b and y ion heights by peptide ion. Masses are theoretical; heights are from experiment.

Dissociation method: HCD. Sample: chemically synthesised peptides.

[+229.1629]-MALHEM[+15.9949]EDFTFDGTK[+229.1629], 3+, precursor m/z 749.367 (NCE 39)
341.699	60	b4 2+
361.211	10	b1
376.276	40	y1
406.220	69	b5 2+
432.248	41	b2
477.323	12	y2
479.738	24	b6 2+
534.345	100	y3
544.259	15	b7 2+
545.332	100	b3
601.773	45	b8 2+
649.372	52	y4
675.307	4	b9 2+
682.391	36	b4
796.440	43	y5
811.433	18	b5
897.488	27	y6
1044.556	8	y7
1159.583	5	y8

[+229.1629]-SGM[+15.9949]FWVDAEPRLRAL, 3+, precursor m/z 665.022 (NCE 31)
203.139	1	y2
317.202	2	b1
359.240	1	y3
363.243	70	y6 2+
374.224	2	b2
427.764	1	y7 2+
463.283	100	y8 2+
472.324	1	y4
520.796	2	y9 2+
521.259	5	b3
663.370	2	y11 2+
668.328	13	b4
725.478	2	y6
736.904	2	y12 2+
854.407	4	b5
953.475	1	b6
1068.502	8	b7
1268.582	3	b9

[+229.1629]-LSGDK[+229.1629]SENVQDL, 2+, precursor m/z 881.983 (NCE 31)
132.102	2	y1
343.254	12	b1
375.187	3	y3
430.286	5	b2
523.816	3	b6 2+
588.337	15	b7 2+
602.335	24	b4
645.359	29	b8 2+
694.893	34	b9 2+
758.922	45	b10 2+
816.436	100	b11 2+
1161.631	10	y8
1175.667	2	b7
1289.710	3	b8
1333.680	2	y10
1388.779	2	b9
1420.712	4	y11

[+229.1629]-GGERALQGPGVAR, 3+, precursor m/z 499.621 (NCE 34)
175.119	38	y1
246.156	4	y2
250.153	7	y5 2+
278.664	2	y6 2+
287.192	1	b1
315.182	15	b4 2+
342.693	5	y7 2+
344.213	2	b2
345.224	1	y3
350.701	3	b5 2+
399.235	1	y8 2+
402.246	4	y4
407.243	4	b6 2+
471.272	8	b7 2+
473.256	9	b3
499.299	100	y5
512.804	11	y10 2+
548.309	2	b9 2+
556.320	25	y6
576.820	32	b10 2+
577.325	17	y11 2+
605.836	1	y12 2+
626.354	32	b11 2+
661.873	30	b12 2+
684.379	15	y7
797.463	5	y8
868.500	4	y9

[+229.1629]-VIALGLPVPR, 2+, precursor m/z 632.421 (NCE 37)
175.119	20	y1
272.172	37	y2
329.239	87	b1
442.323	43	b2
468.293	22	y4
513.360	48	b3
581.377	8	y5
626.444	27	b4
638.398	33	y6
683.465	77	b5
751.482	30	y7
796.549	100	b6
822.520	61	y8
893.602	6	b7
935.604	94	y9
992.671	23	b8